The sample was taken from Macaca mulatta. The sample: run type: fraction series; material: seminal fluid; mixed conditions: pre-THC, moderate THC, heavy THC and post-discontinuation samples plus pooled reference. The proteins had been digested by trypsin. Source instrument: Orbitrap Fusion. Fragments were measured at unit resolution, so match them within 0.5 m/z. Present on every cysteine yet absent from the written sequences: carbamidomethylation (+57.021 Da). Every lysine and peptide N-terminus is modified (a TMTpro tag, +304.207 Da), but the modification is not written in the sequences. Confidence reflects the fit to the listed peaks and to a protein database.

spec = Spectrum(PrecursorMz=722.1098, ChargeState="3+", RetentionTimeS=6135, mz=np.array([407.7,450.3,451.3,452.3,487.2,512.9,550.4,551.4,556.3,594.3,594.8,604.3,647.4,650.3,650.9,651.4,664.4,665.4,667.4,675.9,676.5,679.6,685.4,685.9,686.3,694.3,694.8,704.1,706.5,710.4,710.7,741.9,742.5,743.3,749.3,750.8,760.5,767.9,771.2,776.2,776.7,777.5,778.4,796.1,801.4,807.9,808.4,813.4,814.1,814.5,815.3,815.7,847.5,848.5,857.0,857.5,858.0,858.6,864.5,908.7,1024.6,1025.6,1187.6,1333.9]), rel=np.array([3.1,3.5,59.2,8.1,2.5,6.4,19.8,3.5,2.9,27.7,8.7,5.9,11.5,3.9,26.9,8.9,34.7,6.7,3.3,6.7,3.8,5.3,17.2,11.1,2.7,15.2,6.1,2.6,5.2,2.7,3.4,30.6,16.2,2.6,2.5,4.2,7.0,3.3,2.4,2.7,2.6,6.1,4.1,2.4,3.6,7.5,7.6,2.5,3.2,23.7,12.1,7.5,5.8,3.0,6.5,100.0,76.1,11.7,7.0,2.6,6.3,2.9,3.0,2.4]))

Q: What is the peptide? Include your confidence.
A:
* GQNPLPLYLSLNVK - firm

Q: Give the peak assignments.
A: 451.3 is y1, 452.3 is y1 M+1, 512.9 is b7++, 550.4 is y2, 551.4 is y2 M+1, 594.3 is b8++, 604.3 is b3, 647.4 is y3-NH3, 650.9 is b9++, 664.4 is y3, 665.4 is y3 M+1, 675.9 is y9++, 685.4 is b10-H2O++, 694.3 is b10++, 741.9 is b11-H2O++, 760.5 is y4-NH3, 777.5 is y4, 814.5 is b5, 815.3 is b5 M+1, 857.5 is b13++, 864.5 is y5, 1024.6 is b7, 1025.6 is b7 M+1, 1187.6 is b8

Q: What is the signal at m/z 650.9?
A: The annotation at m/z 650.9 is b9++, which stands for the first 9 residues (GQNPLPLYL), charge 2+.

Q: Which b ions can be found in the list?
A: b3, b5, b7, b8, b9, b10 and b13.

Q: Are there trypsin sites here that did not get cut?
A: The peptide contains none.